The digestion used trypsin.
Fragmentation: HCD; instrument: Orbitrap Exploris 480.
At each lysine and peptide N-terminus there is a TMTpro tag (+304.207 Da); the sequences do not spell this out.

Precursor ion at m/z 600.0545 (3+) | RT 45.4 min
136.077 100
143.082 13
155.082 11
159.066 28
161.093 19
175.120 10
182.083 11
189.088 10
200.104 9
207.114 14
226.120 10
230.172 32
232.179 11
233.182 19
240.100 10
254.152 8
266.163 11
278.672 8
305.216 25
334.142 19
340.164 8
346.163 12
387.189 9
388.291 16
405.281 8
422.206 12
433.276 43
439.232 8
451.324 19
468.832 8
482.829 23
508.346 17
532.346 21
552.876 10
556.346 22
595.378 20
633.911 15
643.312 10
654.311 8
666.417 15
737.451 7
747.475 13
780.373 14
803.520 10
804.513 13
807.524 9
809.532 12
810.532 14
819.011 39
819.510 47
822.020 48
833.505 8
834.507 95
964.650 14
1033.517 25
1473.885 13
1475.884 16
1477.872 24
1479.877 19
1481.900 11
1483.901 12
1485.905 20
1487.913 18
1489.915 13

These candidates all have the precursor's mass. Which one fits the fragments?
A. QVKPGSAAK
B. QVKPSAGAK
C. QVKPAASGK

Option C.

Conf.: 0.99
Fragment ions: 451.324 = y1; 508.346 = y2; 595.378 = y3; 666.417 = y4; 737.451 = y5; 834.507 = y6; 633.911 = y7++; 433.276 = b1; 532.346 = b2; 964.650 = b3; 482.829 = b3++; 405.281 = a1; 305.216 = intact tag